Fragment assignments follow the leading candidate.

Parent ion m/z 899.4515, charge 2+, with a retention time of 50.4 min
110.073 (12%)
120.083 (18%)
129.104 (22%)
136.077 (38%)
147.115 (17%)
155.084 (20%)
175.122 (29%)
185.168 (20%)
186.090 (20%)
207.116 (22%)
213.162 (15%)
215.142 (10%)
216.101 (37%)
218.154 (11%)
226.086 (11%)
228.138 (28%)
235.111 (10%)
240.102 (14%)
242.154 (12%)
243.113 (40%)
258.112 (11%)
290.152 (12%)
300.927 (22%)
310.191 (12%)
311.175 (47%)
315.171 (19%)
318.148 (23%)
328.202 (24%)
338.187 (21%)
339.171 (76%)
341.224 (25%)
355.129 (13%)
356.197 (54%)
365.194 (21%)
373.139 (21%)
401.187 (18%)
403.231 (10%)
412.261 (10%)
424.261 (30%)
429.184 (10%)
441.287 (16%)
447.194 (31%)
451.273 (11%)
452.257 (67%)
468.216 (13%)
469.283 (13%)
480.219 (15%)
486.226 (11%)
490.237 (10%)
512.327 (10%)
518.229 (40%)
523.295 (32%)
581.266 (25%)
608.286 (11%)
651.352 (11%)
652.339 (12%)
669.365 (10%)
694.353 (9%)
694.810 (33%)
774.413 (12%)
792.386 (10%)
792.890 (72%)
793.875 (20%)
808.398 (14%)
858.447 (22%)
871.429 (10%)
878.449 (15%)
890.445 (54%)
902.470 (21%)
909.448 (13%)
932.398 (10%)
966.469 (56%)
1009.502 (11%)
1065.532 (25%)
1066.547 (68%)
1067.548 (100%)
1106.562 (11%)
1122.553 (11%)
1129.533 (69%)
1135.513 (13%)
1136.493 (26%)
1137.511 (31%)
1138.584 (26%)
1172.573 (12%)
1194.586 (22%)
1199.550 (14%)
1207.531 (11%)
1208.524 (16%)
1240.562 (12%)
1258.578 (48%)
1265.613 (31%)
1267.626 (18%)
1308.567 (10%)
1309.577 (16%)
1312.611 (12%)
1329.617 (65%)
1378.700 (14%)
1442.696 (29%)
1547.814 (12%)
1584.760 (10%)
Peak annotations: y1-H2O (129.104); imm(Y) (136.077); y1 (147.115); b2 (186.090); y2 (218.154); b3-NH3 (226.086); int GGL (228.138); b3 (243.113); a4 (328.202); b4-H2O (338.187); b4-NH3 (339.171); int GGLL (341.224); b4 (356.197); y3 (365.194); a5 (441.287); b5-H2O (451.273); b5-NH3 (452.257); b5 (469.283); y4 (480.219); b6-NH3 (523.295); y5 (581.266); b7-H2O (651.352); b7-NH3 (652.339); b7 (669.365); y6 (694.353); y7 (808.398); precursor-H2O++ (890.445); y9-CH4SO (902.470); y8 (909.448); y9 (966.469); y10-CH4SO (1065.532); y10 (1129.533); y11-CH4SO (1194.586); y11-H2O (1240.562); y11 (1258.578); y12-CH4SO (1265.613); y12 (1329.617); y13-CH4SO (1378.700); y13 (1442.696)
Plausible peptides:
1) QGGLLAEYGTNLTDM[Oxidation]AK	99%
PTMs: oxidation on M15 | Molecular formula: C76H124N20O28S | Theoretical neutral mass: 1796.8615 Da | Mass error: +15.0 ppm | Backbone bonds with an ion: 15 of 16 | Source protein: ATP-dependent Clp protease ATP-binding subunit (RAK27_07460, A0AAW9K242) | Position in protein: 100-116 | Precursor neutral mass: 1796.888 Da

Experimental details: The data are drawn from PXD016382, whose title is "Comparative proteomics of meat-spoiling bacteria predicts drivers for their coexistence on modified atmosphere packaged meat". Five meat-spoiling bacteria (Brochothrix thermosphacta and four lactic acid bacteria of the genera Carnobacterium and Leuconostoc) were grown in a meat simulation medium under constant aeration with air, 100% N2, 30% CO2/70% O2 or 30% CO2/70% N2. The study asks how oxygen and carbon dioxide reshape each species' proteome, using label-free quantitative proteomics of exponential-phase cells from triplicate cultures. Cleavage enzyme: trypsin. These are HCD spectra acquired on Q Exactive HF-X.